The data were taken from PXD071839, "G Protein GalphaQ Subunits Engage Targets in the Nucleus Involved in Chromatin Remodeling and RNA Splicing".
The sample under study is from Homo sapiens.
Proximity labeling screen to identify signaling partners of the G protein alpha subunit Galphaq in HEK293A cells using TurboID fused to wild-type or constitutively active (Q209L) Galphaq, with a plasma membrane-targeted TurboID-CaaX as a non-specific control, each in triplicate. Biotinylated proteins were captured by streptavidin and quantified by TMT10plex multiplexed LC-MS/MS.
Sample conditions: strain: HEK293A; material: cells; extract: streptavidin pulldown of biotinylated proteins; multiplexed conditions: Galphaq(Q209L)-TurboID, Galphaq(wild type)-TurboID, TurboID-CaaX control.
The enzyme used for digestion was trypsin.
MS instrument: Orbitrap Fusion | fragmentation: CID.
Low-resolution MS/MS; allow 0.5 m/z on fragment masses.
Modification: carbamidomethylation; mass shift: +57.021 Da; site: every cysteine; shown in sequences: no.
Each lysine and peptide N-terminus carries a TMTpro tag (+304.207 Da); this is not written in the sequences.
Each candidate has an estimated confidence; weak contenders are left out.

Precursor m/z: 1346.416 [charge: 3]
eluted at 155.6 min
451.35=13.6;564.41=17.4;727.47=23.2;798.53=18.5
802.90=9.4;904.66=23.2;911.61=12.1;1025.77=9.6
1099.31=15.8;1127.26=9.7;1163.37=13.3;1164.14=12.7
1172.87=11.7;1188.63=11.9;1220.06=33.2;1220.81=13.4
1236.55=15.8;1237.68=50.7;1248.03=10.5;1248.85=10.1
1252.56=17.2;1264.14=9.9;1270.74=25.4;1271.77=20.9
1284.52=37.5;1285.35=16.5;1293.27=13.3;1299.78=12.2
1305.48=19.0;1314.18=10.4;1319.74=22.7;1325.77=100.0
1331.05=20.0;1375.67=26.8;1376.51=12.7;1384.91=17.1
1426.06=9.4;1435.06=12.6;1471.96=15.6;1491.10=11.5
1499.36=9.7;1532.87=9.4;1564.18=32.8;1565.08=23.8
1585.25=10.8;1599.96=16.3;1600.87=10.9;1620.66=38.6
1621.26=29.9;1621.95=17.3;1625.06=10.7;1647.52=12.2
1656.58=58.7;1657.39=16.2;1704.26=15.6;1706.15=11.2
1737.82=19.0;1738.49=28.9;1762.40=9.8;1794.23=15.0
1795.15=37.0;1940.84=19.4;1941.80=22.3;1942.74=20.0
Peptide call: VLDELTLTKADLEM(ox)QIESLTEELAYLK
Reliability: almost certain, 99%
Mods: oxidation on M14; Molecular formula: C162[13C]21H305N33[15N]6O58S; Organism: Homo sapiens; Observed mass: 4036.226 Da; Residues the ladder does not order: V1-K9, A10-D11, L12-E13, S18-L19
Marked peaks: 451.35: y1, 564.41: y2, 727.47: y3, 798.53: y4, 904.66: b11^2+, 911.61: y5, 1025.77: b13^2+, 1099.31: b14^2+, 1163.37: b15^2+, 1220.06: b16^2+, 1270.74: y8, 1271.77: y8 M+1, 1284.52: b17^2+, 1435.06: b20^2+, 1499.36: b21^2+, 1564.18: b22^2+, 1599.96: y11, 1600.87: y11 M+1, 1620.66: b23^2+, 1621.95: b9, 1737.82: b25^2+, 1794.23: b26^2+